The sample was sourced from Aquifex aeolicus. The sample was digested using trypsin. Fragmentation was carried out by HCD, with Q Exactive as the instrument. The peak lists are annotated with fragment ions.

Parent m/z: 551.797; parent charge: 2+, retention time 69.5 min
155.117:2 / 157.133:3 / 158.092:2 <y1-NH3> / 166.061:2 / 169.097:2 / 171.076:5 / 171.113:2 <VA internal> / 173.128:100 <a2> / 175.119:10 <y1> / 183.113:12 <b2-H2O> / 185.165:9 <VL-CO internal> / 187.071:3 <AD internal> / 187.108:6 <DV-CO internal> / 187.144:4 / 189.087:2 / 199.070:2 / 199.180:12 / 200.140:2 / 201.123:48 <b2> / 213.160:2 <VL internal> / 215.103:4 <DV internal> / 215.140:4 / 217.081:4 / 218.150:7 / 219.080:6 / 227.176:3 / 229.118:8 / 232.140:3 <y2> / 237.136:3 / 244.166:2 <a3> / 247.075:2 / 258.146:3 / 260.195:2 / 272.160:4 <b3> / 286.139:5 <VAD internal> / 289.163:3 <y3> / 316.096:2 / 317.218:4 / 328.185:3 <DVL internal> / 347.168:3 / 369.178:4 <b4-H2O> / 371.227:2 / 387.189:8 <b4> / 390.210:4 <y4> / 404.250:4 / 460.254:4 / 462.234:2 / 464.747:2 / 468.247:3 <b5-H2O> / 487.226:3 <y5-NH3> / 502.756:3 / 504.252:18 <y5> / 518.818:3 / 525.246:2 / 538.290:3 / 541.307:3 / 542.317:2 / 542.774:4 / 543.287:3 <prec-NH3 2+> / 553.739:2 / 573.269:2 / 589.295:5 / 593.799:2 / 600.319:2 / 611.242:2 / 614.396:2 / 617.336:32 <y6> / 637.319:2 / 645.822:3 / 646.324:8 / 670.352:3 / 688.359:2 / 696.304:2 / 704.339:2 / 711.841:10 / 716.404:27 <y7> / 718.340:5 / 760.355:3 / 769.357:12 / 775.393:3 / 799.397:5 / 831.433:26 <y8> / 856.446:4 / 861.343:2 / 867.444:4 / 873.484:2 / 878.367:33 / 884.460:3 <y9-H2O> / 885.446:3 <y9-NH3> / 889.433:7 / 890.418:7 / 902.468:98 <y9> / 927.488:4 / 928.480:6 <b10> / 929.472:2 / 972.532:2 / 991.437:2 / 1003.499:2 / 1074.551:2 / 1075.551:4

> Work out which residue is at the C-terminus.
The residue is arginine (R).

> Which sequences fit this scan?
TVADVLNTGGR
Posterior probability: 0.99

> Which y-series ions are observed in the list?
y1, y2, y3, y4, y5, y6, y7, y8 and y9.

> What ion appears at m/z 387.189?
At m/z 387.189: b4, corresponding to the first 4 residues (TVAD), charge 1+.

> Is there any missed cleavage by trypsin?
Zero.

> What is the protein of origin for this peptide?
Probable cytosol aminopeptidase (pepA, O67868), residues 421 to 431.